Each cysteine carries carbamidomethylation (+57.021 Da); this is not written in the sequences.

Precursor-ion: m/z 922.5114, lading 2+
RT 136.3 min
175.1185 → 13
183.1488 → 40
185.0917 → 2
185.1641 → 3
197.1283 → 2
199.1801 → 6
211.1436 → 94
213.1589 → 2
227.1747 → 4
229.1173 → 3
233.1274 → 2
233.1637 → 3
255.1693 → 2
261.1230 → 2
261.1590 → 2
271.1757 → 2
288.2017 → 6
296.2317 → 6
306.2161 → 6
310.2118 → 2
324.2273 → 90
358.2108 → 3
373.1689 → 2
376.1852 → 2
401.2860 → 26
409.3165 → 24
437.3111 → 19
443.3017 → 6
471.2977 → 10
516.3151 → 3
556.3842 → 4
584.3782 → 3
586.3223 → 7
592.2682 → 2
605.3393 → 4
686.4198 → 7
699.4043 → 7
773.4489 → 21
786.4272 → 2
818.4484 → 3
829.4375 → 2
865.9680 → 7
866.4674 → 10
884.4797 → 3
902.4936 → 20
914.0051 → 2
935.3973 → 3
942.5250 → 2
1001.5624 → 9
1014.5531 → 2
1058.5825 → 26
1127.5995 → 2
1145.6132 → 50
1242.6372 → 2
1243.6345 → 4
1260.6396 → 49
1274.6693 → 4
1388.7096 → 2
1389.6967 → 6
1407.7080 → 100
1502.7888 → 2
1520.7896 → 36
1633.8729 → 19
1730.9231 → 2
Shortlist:
- LPLIFDSGVESGLDILR (very high, 99%)
PTMs: none
Formula: C84H138N20O26
Monoisotopic mass: 1843.0091 Da
Precursor mass error: -0.5 ppm
Share of listed intensity explained: 93%
Backbone bonds with an ion: 15 of 16
Protein's organism: Ruegeria pomeroyi
Precursor neutral mass: 1843.008 Da
Fragment annotation: 175.1185 is y1+, 183.1488 is a2+, 199.1801 is int LI-CO, 211.1436 is b2+, 227.1747 is int LI, 229.1173 is int VE, 233.1637 is int IF-CO, 261.1590 is int IF, 271.1757 is y2-NH3+, 288.2017 is y2+, 296.2317 is a3+, 306.2161 is b3-H2O+, 324.2273 is b3+, 373.1689 is int SGVE, 376.1852 is int IFD, 401.2860 is y3+, 409.3165 is a4+, 437.3111 is b4+, 471.2977 is int PLIF, 516.3151 is y4+, 556.3842 is a5+, 584.3782 is b5+, 586.3223 is int PLIFD, 686.4198 is y6+, 699.4043 is b6+, 773.4489 is y7+, 865.9680 is y16++, 866.4674 is y16++ M+1, 884.4797 is y8-H2O+, 902.4936 is y8+, 942.5250 is b9+, 1001.5624 is y9+, 1058.5825 is y10+, 1127.5995 is y11-H2O+, 1145.6132 is y11+, 1242.6372 is y12-H2O+, 1260.6396 is y12+, 1389.6967 is y13-H2O+, 1407.7080 is y13+, 1502.7888 is y14-H2O+, 1520.7896 is y14+, 1633.8729 is y15+, 1730.9231 is y16+

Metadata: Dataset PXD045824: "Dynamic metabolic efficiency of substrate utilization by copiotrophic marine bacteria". The study covers Alteromonas macleodii and Ruegeria pomeroyi DSS-3. Recorded for this sample: strain: DSS-3; material: cells; medium: acetate. Proteins were proteolysed with trypsin. MS/MS acquired on Orbitrap Fusion.